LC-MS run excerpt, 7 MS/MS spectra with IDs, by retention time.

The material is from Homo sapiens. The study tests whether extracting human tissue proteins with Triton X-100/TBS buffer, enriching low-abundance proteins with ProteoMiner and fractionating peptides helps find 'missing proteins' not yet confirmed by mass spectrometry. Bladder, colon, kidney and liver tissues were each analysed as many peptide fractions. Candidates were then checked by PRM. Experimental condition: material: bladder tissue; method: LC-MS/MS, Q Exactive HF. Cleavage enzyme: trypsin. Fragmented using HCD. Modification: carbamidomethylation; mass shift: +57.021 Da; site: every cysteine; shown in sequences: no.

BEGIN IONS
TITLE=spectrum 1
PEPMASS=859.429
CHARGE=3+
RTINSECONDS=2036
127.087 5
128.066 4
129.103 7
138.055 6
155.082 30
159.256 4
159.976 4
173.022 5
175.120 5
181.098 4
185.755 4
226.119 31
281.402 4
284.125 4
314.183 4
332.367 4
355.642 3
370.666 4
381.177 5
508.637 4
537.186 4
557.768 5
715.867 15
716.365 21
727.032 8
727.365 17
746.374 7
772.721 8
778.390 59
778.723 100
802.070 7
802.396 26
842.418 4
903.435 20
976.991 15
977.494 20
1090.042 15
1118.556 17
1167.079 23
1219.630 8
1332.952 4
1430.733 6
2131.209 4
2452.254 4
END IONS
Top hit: ATAPGPEGGGTLHPNPTDKTSSIQSR (confidence 90%)
Calculated mass: 2575.2627 Da
From protein: Breast cancer anti-estrogen resistance protein 1 (BCAR1, P56945)
Species: Homo sapiens
Precursor neutral mass: 2575.265 Da
Order not fixed by the main ion series: A1-T2, P6-E7, G8-H13, P14-N15, P16-S25
Interpreted peaks:
- b2-H2O, 155.08
- y1, 175.12
- b3-H2O, 226.12
- internal GPE, 284.13
- internal PGPE, 381.18
- y13++, 715.87
- y13++ isotope, 716.37
- y23+++, 778.39
- y23+++ isotope, 778.72
- y24+++, 802.07
- y19++, 976.99
- y19++ isotope, 977.49
- y21++, 1090.04
- y22++, 1118.56
- y23++, 1167.08
- y11, 1219.63
- y13, 1430.73

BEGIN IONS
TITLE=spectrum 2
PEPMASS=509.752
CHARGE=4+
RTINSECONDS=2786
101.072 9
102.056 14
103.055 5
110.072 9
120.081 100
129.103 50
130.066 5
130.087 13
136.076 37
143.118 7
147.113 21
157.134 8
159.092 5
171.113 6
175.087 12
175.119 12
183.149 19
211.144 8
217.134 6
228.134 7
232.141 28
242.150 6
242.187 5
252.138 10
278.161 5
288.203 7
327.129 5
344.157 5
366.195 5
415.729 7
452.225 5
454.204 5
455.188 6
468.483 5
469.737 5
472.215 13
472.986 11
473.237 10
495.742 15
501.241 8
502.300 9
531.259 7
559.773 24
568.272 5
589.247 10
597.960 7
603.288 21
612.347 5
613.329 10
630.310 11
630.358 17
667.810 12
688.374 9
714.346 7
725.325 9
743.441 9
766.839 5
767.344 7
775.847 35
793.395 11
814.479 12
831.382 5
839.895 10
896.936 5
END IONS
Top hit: FPLKTDESGACVIDRDGR (confidence 99%)
Calculated mass: 2034.9793 Da
From protein: BTB/POZ domain-containing protein KCTD18 (KCTD18, Q6PI47)
Species: Homo sapiens
Precursor neutral mass: 2034.979 Da
Order not fixed by the main ion series: I13-D14, R15-D16
Interpreted peaks:
- E immonium, 102.06
- F immonium, 120.08
- y1, 175.12
- internal PL-CO, 183.15
- internal PL, 211.14
- a2, 217.13
- y2, 232.14
- internal LK, 242.19
- y4++, 252.14
- y6++, 366.20
- y7++, 415.73
- y17++++, 472.99
- y17++++ isotope, 473.24
- y8++, 495.74
- y9++, 531.26
- y10++, 559.77
- y16+++, 597.96
- y11++, 603.29
- y17+++, 630.31
- y12++, 667.81
- y13++, 725.33
- y14-H2O++, 766.84
- y14-H2O++ isotope, 767.34
- y14++, 775.85
- y15-NH3++, 831.38
- y15++, 839.90

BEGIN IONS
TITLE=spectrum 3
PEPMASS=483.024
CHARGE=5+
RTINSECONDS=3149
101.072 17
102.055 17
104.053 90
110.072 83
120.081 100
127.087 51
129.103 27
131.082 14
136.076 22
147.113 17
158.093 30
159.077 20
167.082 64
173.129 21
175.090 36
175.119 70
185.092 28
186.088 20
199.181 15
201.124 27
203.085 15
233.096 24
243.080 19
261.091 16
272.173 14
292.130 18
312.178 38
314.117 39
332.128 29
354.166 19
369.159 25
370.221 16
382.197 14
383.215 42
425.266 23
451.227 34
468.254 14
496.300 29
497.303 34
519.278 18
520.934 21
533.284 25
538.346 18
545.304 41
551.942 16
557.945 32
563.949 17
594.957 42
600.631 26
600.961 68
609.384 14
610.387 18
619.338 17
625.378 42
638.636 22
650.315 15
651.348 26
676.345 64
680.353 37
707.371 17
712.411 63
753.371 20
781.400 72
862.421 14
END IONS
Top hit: EMAMMQEGEHTVTSHSSIIHR (confidence 99%)
Calculated mass: 2410.0828 Da
From protein: Serine/threonine-protein kinase TAO2 (TAOK2, Q9UL54)
Species: Homo sapiens
Precursor neutral mass: 2410.084 Da
Order not fixed by the main ion series: E1-M2, M5-Q6, G8-H10, T11-V12, T13-H15
Interpreted peaks:
- Q immonium, 101.07
- a1, 102.06
- M immonium, 104.05
- H immonium, 110.07
- y1-NH3, 158.09
- y1, 175.12
- a2, 233.10
- b2-H2O, 243.08
- b2, 261.09
- y2, 312.18
- b3-H2O, 314.12
- b3, 332.13
- y3, 425.27
- y9++, 519.28
- y14+++, 520.93
- y4, 538.35
- y15+++, 563.95
- y11++, 619.34
- y5, 625.38
- y17+++, 650.32
- y6, 712.41

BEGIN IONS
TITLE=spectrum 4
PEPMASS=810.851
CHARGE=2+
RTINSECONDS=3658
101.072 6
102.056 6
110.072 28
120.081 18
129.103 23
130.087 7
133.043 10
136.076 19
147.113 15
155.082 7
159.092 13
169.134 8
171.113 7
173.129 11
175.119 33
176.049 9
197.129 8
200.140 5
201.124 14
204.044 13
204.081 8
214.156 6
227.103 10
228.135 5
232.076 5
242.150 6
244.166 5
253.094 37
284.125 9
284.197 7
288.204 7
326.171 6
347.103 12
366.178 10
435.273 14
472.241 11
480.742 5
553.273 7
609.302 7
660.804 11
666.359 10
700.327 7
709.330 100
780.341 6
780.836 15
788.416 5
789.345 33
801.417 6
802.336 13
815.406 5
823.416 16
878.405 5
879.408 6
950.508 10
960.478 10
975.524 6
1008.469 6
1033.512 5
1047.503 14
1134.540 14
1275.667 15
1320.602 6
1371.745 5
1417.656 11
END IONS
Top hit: [+43.0058]-CPGESSHICDFIR (confidence 99%)
Calculated mass: 1619.6821 Da
From protein: Palmitoyl-protein thioesterase 1 (PPT1, P50897)
Species: Homo sapiens
Precursor neutral mass: 1619.687 Da
Order not fixed by the main ion series: G3-E4, I8-D10
Interpreted peaks:
- E immonium, 102.06
- H immonium, 110.07
- F immonium, 120.08
- C(cam) immonium, 133.04
- internal PG, 155.08
- y1, 175.12
- a1, 176.05
- b1, 204.04
- internal PGE, 284.13
- y2, 288.20
- y3, 435.27
- y7++, 480.74
- y11++, 660.80
- y12-H2O++, 700.33
- y12++, 709.33
- parent-NH3++, 802.34
- y6, 823.42
- y7, 960.48
- y8, 1047.50
- y9, 1134.54
- y11, 1320.60
- y12, 1417.66

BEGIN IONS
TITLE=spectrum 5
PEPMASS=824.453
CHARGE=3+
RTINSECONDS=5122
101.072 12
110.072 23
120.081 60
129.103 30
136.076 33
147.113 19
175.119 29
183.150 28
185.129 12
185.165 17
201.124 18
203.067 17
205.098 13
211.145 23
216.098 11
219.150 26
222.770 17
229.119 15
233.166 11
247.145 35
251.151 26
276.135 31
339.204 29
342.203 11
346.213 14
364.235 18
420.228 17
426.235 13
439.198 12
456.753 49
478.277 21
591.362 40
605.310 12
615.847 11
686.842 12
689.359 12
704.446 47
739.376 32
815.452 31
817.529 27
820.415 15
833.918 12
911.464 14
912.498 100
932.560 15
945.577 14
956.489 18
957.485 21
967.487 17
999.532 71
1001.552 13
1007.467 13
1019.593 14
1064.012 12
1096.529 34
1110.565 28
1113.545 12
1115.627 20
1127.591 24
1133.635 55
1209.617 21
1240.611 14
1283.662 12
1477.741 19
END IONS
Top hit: HLQVILLDSNPLQSPPAQVCLK as its M+1 isotope (confidence 90%)
Calculated mass: 2469.3414 Da
From protein: Leucine-rich repeat and calponin homology domain-containing protein 4 (LRCH4, O75427)
Species: Homo sapiens
Precursor neutral mass: 2470.337 Da (M+1 peak)
Order not fixed by the main ion series: H1-L2, Q3-V4, P16-V19, C20-L21
Interpreted peaks:
- Q immonium, 101.07
- H immonium, 110.07
- y1-H2O, 129.10
- y1, 147.11
- internal PL-CO, 183.15
- internal LD-CO, 201.12
- internal DS, 203.07
- internal PL, 211.15
- internal QS, 216.10
- internal LD, 229.12
- b2, 251.15
- internal PLQ, 339.20
- internal LLD, 342.20
- y3, 420.23
- internal PLQS, 426.24
- y8++, 456.75
- b4, 478.28
- b5, 591.36
- b11++, 615.85
- b6, 704.45
- y7, 815.45
- b7, 817.53
- y8, 912.50
- b8, 932.56
- y9, 999.53
- b9, 1019.59
- y10-NH3, 1110.57
- b10-H2O, 1115.63
- y10, 1127.59
- b10, 1133.64

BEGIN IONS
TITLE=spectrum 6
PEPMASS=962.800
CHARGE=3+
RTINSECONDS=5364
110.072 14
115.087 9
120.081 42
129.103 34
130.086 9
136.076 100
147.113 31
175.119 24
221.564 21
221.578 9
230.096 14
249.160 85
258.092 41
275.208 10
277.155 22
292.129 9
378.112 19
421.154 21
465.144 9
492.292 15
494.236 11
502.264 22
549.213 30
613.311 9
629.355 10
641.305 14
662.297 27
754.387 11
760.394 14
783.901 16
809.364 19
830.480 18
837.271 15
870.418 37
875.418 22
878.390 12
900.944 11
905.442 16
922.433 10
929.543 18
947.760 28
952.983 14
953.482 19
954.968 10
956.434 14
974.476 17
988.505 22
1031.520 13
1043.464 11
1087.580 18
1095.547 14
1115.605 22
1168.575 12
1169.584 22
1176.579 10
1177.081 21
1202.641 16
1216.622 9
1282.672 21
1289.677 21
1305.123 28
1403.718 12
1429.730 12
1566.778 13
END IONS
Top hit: YIPCYQLFSFYNSSGEVNEQALKK as its M+1 isotope (confidence 90%)
Calculated mass: 2884.3742 Da
From protein: BRCA1-A complex subunit Abraxas 1 (ABRAXAS1, Q6UWZ7)
Species: Homo sapiens
Precursor neutral mass: 2885.378 Da (M+1 peak)
Order not fixed by the main ion series: Y1-I2, P3-C4, Y5-L7, S9-F10, G15-E16, N18-L22
Interpreted peaks:
- F immonium, 120.08
- y1-H2O, 129.10
- y1-NH3, 130.09
- Y immonium, 136.08
- y1, 147.11
- a2, 249.16
- y2, 275.21
- b2, 277.16
- internal PCY, 421.15
- internal PCYQ, 549.21
- internal PCYQL, 662.30
- y14++, 783.90
- internal PCYQLF, 809.36
- y7, 830.48
- y22+++, 870.42
- y16++, 900.94
- y8, 929.54
- y17++, 974.48
- y10, 1115.61
- y20++, 1176.58
- y20++ isotope, 1177.08
- y11, 1202.64
- y12, 1289.68
- y22++, 1305.12
- y13, 1403.72
- y14, 1566.78

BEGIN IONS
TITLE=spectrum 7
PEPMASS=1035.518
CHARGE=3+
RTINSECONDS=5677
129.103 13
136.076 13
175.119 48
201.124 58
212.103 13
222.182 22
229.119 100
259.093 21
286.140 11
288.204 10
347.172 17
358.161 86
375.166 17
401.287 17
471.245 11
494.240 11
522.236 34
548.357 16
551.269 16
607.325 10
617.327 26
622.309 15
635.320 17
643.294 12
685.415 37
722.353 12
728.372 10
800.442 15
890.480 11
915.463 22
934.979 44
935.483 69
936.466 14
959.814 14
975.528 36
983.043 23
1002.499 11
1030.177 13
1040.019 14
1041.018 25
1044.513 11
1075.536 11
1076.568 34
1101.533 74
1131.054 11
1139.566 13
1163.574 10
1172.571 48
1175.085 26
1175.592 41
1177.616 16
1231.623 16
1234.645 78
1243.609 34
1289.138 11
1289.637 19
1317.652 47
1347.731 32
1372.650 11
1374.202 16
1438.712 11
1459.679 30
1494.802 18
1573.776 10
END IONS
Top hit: VEELGDLAQAHIQQLSEAAGEDDHFLIR (confidence 99%)
Calculated mass: 3103.5211 Da
From protein: RAB7A-interacting MON1-CCZ1 complex subunit 1 (RIMOC1, A6NDU8)
Species: Homo sapiens
Precursor neutral mass: 3103.532 Da
Order not fixed by the main ion series: V1-E2, I12-L15
Interpreted peaks:
- y1, 175.12
- a2, 201.12
- b2, 229.12
- internal EE, 259.09
- internal LGD, 286.14
- y2, 288.20
- b3, 358.16
- y3, 401.29
- b4, 471.25
- y4, 548.36
- y9++, 551.27
- y11++, 622.31
- b6, 643.29
- y5, 685.42
- y6, 800.44
- y7, 915.46
- b19++, 1002.50
- y18++, 1040.02
- y8, 1044.51
- y19++, 1075.54
- y9, 1101.53
- y20-NH3++, 1131.05
- y20++, 1139.57
- b11, 1163.57
- y10, 1172.57
- y21++, 1175.09
- y21++ isotope, 1175.59
- y22++, 1231.62
- y11, 1243.61
- y23++, 1289.14
- y23++ isotope, 1289.64
- y24++, 1317.65
- y12, 1372.65
- y25++, 1374.20
- y26++, 1438.71
- y13, 1459.68